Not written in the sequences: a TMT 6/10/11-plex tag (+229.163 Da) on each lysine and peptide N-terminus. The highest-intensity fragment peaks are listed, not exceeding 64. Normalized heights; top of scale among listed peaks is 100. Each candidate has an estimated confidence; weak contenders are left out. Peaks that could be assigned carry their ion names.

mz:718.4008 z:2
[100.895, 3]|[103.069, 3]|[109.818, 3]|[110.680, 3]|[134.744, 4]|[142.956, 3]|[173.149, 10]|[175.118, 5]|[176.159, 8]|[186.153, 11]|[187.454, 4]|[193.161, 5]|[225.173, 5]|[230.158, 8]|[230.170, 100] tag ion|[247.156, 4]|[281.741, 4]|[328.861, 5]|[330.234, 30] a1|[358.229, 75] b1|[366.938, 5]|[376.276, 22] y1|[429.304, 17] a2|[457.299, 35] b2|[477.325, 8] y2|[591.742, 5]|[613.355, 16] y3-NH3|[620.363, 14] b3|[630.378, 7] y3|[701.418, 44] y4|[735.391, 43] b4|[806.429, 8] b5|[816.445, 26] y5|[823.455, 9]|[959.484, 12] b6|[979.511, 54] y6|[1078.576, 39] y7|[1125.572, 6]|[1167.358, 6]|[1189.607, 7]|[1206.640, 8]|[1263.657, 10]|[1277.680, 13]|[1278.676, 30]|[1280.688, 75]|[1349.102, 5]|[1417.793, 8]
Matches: {"QVYDAH[Oxidation]TK": "fairly confident, 90%"}
Chemical formula: C58[13C]8H104N14[15N]2O19
Calculated mass: 1434.7873 Da
Cleavages seen: 7 of 7
Observed mass: 1434.787 Da
Order taken from the database: none

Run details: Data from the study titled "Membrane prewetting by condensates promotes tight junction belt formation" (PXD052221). The sample originates from Canis lupus familiaris. Experimental condition: strain: MDCK-II. The digesting enzyme was trypsin. Instrument | Orbitrap Fusion Lumos.